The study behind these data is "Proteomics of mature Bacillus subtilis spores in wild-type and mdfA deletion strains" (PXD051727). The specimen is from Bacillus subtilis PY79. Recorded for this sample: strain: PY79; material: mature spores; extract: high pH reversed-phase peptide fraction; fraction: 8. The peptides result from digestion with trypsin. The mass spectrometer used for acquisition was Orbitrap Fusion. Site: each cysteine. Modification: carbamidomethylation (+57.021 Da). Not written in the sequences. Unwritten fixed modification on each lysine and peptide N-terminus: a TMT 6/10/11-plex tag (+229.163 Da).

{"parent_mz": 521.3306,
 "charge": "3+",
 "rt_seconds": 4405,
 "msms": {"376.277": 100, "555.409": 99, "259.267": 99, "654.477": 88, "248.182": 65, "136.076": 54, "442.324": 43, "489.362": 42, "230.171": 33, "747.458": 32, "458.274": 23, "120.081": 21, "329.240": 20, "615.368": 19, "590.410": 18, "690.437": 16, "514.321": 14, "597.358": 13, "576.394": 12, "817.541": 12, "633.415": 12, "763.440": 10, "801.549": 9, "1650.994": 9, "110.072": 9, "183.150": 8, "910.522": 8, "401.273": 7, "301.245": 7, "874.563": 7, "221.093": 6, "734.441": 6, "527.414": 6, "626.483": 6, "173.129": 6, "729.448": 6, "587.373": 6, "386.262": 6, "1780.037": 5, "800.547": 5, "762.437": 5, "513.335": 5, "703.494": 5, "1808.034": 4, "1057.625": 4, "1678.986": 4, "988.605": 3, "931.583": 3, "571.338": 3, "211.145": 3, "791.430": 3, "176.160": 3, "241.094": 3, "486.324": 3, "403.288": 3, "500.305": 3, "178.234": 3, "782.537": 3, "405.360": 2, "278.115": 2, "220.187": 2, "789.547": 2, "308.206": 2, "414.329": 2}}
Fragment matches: 376.277 -> y1 +K, 489.362 -> y2 +I, 590.410 -> y3 +T, 703.494 -> y4 +L, 800.547 -> y5 +P, 329.240 -> b1 +V, 386.262 -> b2 +G, 514.321 -> b3 +Q, 615.368 -> b4 +T, 762.437 -> b5 +F, 782.537 -> y5-H2O, 597.358 -> b4-H2O, 301.245 -> a1, 486.324 -> a3, 587.373 -> a4, 734.441 -> a5, 120.081 -> immonium F, 230.171 -> intact tag
Interpretation: VGQTFPLTIK, 99%
Molecular formula: C68[13C]8H126N14[15N]2O18; Calculated mass: 1560.9645 Da; Matched intensity: 31%; Bond coverage: 9 of 9; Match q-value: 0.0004; From protein: Uncharacterized RNA methyltransferase YfjO (yfjO, O31545); Organism: Bacillus subtilis; Neutral mass: 1560.970 Da; Order not fixed by the main ion series: none